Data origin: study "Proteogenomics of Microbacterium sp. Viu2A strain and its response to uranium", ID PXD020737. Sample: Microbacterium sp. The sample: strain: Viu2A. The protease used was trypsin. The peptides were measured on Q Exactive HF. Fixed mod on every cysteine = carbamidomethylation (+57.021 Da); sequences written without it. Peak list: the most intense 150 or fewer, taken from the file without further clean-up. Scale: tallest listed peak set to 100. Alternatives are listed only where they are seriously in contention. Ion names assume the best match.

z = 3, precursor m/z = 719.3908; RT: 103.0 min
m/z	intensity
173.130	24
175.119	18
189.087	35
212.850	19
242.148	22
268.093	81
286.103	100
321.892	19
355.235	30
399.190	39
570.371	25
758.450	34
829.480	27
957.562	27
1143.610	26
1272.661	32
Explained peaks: y1 (175.119), y5 (570.371), y7 (758.450), y8 (829.480), y9 (957.562), y11 (1143.610), y12 (1272.661), b3-H2O (286.103), b4-H2O (399.190), a2 (189.087), internal-IQ (242.148), internal-LIQ (355.235)
Best hit: DTSLIQLLEADQATSPVAKR, probability 0.90
Chemical formula: C92H158N26O33
Calculated mass: 2155.1485 Da
Mass error: +1.0 ppm
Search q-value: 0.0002
Observed mass: 2155.151 Da
Stretches of unproven order: D1-L8, A10-D11, T14-S15, P16-K19